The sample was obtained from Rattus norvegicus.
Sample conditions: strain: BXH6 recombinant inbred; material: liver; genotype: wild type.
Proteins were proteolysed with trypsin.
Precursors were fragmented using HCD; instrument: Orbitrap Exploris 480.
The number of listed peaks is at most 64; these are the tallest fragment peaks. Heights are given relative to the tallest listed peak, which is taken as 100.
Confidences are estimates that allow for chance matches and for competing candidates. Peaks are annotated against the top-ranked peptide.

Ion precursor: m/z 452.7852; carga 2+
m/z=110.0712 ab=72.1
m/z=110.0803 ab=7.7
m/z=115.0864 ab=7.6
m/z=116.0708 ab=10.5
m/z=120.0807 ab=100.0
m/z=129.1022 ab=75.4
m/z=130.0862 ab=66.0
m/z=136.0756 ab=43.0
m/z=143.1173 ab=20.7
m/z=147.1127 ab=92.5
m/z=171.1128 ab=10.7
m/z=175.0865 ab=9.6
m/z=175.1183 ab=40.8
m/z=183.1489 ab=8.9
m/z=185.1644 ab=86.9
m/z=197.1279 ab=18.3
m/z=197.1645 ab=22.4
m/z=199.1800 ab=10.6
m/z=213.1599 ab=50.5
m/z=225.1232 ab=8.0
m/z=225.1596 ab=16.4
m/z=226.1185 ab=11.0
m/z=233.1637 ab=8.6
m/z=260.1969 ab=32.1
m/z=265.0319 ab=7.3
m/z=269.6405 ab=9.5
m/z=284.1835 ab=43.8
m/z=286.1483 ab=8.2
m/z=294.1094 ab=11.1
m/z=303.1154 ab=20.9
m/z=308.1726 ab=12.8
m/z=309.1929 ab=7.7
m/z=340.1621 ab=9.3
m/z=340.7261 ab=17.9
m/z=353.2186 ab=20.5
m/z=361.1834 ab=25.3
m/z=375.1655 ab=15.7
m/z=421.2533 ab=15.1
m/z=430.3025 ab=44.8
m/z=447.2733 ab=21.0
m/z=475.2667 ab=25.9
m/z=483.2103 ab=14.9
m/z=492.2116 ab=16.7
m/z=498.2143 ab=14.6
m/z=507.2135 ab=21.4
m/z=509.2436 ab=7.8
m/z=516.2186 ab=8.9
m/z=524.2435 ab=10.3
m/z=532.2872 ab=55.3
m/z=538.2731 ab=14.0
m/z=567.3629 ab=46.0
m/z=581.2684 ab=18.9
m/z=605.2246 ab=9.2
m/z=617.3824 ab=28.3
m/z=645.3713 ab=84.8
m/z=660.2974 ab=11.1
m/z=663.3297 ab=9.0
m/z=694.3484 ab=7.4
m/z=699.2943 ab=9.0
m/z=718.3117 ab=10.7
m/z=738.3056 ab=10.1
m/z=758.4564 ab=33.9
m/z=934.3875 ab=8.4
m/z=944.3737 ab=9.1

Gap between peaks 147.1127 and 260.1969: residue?
Measured gap 113.0842 versus residue mass 113.0841: a match to leucine or isoleucine (L/I).

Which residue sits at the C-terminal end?
K, that is, lysine.

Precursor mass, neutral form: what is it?
By the relation M = (m/z − 1.00728) × 2, M is 903.556 Da.

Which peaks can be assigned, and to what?
  110.07 imm(H)
  129.10 y1-H2O
  130.09 y1-NH3
  147.11 y1
  197.13 a2
  225.12 b2
  260.20 y2
  284.18 y5^2
  308.17 internal-LHG
  340.73 y6^2
  421.25 internal-LLHG
  430.30 y4
  447.27 a4
  475.27 b4
  532.29 b5
  567.36 y5
  645.37 b6
  758.46 b7

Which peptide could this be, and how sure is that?
(-17.03)-QLLHGILK, firm